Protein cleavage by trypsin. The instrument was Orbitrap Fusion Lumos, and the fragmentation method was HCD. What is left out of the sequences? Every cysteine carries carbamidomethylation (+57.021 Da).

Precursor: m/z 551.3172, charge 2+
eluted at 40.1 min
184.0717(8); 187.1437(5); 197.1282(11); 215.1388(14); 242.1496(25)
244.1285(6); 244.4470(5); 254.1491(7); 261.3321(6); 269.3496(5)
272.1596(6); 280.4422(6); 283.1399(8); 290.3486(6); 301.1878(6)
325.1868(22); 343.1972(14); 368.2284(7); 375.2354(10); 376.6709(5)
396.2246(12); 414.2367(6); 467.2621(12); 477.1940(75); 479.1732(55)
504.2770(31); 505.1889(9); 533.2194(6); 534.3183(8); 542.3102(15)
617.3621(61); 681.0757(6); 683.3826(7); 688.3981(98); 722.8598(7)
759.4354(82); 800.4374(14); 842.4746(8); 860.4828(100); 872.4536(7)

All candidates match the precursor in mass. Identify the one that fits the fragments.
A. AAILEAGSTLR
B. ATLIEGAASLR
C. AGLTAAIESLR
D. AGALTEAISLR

It's C: AGLTAAIESLR. How many b and y ions match? 0 for A, 1 for B, 9 for C and 3 for D.

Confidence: 99%
Fragment annotation: 375.2354 (y3), 504.2770 (y4), 617.3621 (y5), 688.3981 (y6), 759.4354 (y7), 860.4828 (y8), 242.1496 (b3), 343.1972 (b4), 414.2367 (b5), 842.4746 (y8-H2O), 325.1868 (b4-H2O), 396.2246 (b5-H2O), 467.2621 (b6-H2O), 542.3102 (prec-H2O++), 187.1437 (internal-LT-CO), 197.1282 (internal-LT-H2O), 215.1388 (internal-LT), 244.1285 (internal-TAA), 254.1491 (internal-GLT-H2O), 272.1596 (internal-GLT)